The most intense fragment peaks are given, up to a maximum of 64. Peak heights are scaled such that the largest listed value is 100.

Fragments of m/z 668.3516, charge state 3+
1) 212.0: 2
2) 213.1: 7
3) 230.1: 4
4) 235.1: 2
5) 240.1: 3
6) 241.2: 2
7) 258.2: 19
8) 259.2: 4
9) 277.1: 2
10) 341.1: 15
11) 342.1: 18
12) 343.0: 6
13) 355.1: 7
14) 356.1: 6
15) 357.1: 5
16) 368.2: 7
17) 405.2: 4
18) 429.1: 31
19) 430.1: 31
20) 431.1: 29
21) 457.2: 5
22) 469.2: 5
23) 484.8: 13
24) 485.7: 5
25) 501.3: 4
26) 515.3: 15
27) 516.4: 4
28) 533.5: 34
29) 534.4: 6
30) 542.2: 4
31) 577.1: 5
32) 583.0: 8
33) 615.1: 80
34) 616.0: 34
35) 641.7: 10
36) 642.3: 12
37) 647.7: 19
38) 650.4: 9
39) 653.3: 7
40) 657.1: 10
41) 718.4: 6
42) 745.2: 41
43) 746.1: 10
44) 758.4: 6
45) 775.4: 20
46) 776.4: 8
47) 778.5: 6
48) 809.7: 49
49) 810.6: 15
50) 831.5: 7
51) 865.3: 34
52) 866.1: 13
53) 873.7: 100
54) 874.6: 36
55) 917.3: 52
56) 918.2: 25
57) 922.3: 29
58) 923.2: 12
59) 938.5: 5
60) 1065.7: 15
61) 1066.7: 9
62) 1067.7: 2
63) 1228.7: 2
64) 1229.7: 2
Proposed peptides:
- [+57.0215]-LSQEFLYPHLNFPNVK - probable, 85%
- other - unlikely, 15%
Protein: Transcription regulatory protein SNF12 (SNF12, P53628)
Fragment ions: 457.2 y4 | 718.4 y6 | 831.5 y7 | 484.8 y8^2+ | 1065.7 y9 | 533.5 y9^2+ | 1228.7 y10 | 615.1 y10^2+ | 745.2 y12^2+ | 809.7 y13^2+ | 873.7 y14^2+ | 583.0 y14^3+ | 917.3 y15^2+ | 258.2 b2 | 515.3 b4 | 775.4 b6 | 938.5 b7 | 240.1 b2-H2O | 368.2 b3-H2O | 758.4 b6-NH3 | 230.1 a2 | 516.4 b4 isotope | 776.4 b6 isotope | 1066.7 y9 isotope | 1229.7 y10 isotope

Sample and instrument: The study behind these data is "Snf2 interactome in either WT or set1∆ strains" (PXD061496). Organism(s): Saccharomyces cerevisiae. The study asks whether the histone H3K4 methyltransferase complex SET1C/COMPASS interacts with and methylates the SWI/SNF remodeler subunit Snf2 in vivo. GFP-tagged Snf2 was affinity-purified with GFP nanobodies from wild-type and set1 deletion yeast strains (three biological replicates each, plus untagged controls), and co-purifying proteins and modifications were identified by LC-MS/MS. Conditions of this sample: material: Snf2-GFP affinity purification; extract: GFP nanobody pull-down, in-gel trypsin digest. Enzyme: trypsin. Instrument for these spectra: Orbitrap Fusion. Low-resolution MS/MS; allow 0.5 m/z on fragment masses.